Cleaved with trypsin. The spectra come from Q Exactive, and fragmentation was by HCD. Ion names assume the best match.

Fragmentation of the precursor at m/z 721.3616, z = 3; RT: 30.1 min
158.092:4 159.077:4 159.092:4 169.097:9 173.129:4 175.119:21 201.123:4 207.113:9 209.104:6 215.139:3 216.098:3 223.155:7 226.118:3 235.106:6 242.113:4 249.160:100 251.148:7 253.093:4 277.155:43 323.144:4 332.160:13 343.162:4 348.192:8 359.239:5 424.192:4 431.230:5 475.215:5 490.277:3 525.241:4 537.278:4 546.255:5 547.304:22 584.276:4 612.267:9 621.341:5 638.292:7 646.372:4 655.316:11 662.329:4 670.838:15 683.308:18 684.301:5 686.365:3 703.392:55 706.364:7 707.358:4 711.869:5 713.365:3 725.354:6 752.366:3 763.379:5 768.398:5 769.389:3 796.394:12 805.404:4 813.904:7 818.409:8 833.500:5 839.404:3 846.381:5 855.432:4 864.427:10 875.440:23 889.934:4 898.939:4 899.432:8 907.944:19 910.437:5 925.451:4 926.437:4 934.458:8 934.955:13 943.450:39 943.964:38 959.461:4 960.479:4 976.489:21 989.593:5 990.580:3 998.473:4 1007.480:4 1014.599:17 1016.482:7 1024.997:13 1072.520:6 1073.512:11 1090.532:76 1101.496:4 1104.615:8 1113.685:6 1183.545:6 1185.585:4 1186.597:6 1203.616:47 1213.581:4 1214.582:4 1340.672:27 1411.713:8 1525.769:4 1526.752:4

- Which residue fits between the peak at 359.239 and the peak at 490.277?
  The match is methionine (M): gap 131.038, residue mass 131.040.

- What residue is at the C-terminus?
  That is arginine (R).

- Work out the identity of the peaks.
  y1 +R at 175.119; y3 +AL at 359.239; y4 +M at 490.277; y5 +G at 547.304; y6 +V at 646.372; y7 +G at 703.392; y8 +D at 818.409; y9 +G at 875.440; y10 +T at 976.489; y11 +N at 1090.532; y12 +I at 1203.616; y13 +H at 1340.672; y13^2+ at 670.838; y14 +A at 1411.713; y14^2+ at 706.364; y15 +N at 1525.769; y15^2+ at 763.379; y16^2+ +T at 813.904; y17^2+ +T at 864.427; y18^2+ +S at 907.944; y20^2+ +YA at 1024.997; b2 +IY at 277.155; b3 +A at 348.192; b9 at 959.461; b11 +IN at 1186.597; y1-NH3 at 158.092; y7-NH3 at 686.365; y11-H2O at 1072.520; y11-NH3 at 1073.512; y13-NH3^2+ at 662.329; y17-H2O^2+ at 855.432; y18-H2O^2+ at 898.939; y18-NH3^2+ at 899.432; y19-H2O^2+ at 934.458; y19-NH3^2+ at 934.955; y20-NH3^2+ at 1016.482; a2 at 249.160; internal AS at 159.077; internal YA-CO at 207.113; internal AH at 209.104; internal TN at 216.098; internal HI-CO at 223.155; internal YA at 235.106; internal HI at 251.148; internal NAH at 323.144; internal TNAH at 424.192

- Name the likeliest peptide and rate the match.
  IYASTTNAHINTGDGVGMALR, 99%

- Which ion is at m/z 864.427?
  The peak at m/z 864.427 is assigned to y17^2+, which represents the last 17 residues (TTNAHINTGDGVGMALR), charge 2+.

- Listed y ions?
  y1, y3, y4, y5, y6, y7, y8, y9, y10, y11, y12, y13, y14, y15, y16, y17, y18 and y20.

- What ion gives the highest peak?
  Identity of m/z 249.160: a2 - the first 2 residues (IY), charge 1+, minus CO.